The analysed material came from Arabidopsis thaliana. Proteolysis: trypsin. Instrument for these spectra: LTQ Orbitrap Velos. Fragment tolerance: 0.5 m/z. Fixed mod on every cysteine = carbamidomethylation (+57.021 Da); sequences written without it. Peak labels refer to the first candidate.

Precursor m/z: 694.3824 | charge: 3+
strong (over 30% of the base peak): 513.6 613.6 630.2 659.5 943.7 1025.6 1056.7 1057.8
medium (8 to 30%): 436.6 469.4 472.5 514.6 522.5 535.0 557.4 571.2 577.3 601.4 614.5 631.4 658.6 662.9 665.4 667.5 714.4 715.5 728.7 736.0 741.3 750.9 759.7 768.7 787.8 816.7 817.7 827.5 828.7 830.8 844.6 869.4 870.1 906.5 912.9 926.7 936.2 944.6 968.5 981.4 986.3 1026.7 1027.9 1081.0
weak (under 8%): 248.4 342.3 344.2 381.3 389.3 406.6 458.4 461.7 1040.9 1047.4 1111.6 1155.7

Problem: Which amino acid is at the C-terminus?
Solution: Lysine, written K.

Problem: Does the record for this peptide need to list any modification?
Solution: No modifications to list.

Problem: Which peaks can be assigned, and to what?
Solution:
y2: 248.4
y4: 458.4
y6: 630.2
y8 2+: 436.6
y10: 1025.6
y10 2+: 513.6
b4: 469.4
b8: 943.7
b9: 1056.7
b10 2+: 577.3
b12 2+: 662.9
b16 2+: 869.4
b8 M+1: 944.6
y10 M+1: 1026.7

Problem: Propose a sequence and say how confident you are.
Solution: IVQQMTEIIPGLQGDLPTK
Match confidence: 99%

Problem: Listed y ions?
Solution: y2, y4, y6, y8 and y10.